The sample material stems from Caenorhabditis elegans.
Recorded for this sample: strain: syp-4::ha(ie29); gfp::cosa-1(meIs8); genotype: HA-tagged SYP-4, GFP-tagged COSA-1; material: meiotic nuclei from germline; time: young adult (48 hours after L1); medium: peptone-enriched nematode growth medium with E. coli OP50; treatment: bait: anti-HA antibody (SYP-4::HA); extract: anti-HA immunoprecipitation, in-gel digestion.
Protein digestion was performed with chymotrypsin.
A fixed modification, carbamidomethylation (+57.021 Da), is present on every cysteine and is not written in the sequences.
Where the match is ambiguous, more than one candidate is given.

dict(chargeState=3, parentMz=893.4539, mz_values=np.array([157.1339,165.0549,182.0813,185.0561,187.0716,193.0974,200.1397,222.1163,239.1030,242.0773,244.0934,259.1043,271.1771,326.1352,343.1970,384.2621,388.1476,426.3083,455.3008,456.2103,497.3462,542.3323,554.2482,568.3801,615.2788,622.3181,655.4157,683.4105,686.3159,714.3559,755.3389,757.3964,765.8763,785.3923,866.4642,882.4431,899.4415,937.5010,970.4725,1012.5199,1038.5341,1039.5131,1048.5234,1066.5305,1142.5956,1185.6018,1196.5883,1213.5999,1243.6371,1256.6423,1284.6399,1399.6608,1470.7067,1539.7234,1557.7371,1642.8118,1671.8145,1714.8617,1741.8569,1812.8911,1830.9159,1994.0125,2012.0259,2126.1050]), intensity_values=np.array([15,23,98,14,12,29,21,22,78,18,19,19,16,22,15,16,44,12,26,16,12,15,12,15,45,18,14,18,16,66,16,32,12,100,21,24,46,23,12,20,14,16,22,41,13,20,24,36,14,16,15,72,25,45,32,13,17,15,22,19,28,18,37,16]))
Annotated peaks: 182.0813 y1 +Y | 239.1030 y2 +G | 326.1352 y3 +S | 554.2482 y5 +LD | 866.4642 y8 +KAI | 937.5010 y9 +A | 259.1043 b3 +SGN | 388.1476 b4 +E | 714.3559 b7 +IGR | 785.3923 b8 +A | 882.4431 b9 +P | 1066.5305 b11 +PS | 1213.5999 b12 +F | 1284.6399 b13 +A | 1399.6608 b14 +D | 1470.7067 b15 +A | 1557.7371 b16 +S | 1741.8569 b18 +IA | 1812.8911 b19 +A | 2012.0259 b21 +KA | 242.0773 b3-NH3 | 1048.5234 b11-H2O | 1539.7234 b16-H2O | 1994.0125 b21-H2O | 757.3964 a8 | 1038.5341 a11 | 1185.6018 a12 | 1256.6423 a13 | 187.0716 internal-AD | 200.1397 internal-AK | 244.0934 internal-NE | 271.1771 internal-AAK | 343.1970 internal-ASIA | 384.2621 internal-IAAK | 426.3083 internal-KAIL | 615.2788 internal-PPSFAD
Shortlist: {"SGNEIGRAPPSFADASIAAKAILDSGY": 0.99}
Modifications: none | Formula: C117H184N32O40 | Bond coverage: 18 of 26 | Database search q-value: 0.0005 | Taxon: Caenorhabditis elegans | Order taken from the database: S1-N3, I5-R7, P10-S11, I17-A18, K20-A21, L23-D24